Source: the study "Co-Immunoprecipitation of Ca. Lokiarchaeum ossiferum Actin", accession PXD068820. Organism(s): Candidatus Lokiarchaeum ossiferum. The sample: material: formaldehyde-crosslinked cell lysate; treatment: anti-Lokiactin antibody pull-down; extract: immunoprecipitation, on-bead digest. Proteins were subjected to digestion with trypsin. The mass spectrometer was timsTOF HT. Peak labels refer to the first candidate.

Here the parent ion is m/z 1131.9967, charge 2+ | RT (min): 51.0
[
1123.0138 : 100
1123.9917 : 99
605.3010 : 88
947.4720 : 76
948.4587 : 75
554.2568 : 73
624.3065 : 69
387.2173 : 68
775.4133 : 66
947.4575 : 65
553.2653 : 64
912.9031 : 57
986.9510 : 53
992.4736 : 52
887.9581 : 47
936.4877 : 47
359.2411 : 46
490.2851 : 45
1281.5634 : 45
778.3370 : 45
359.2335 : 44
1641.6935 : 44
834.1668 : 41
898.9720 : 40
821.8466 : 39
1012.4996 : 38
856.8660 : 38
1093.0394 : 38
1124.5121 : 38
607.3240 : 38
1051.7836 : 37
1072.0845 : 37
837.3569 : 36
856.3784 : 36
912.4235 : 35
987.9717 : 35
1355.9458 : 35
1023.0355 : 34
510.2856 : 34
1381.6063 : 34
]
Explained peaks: [(359.2411, "y3 +ALR"), (490.2851, "y4 +M"), (605.3010, "y5 +D"), (775.4133, "y7 +GL"), (992.4736, "y9 +GC[+57.0215]"), (1381.6063, "y12 +TC[+57.0215]Q"), (912.4235, "y17^2"), (553.2653, "b4"), (624.3065, "b5 +A"), (778.3370, "b7-NH3"), (1641.6935, "b15-NH3"), (1123.0138, "parent-H2O^2")]
Peptide matches:
* EYFLAGNSTC[+57.0215]QGC[+57.0215]GLDMALR | 90%
Molecular formula: C94H147N27O32S3
Bond coverage: 9 of 19
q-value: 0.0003
Protein: Pyruvate synthase subunit PorB (NEF87_002422, A0ABY6HTD5)
Residues: 18-37
Residues the ladder does not order: E1-F3, G6-S8, T9-Q11, G12-C13, G14-L15, A18-R20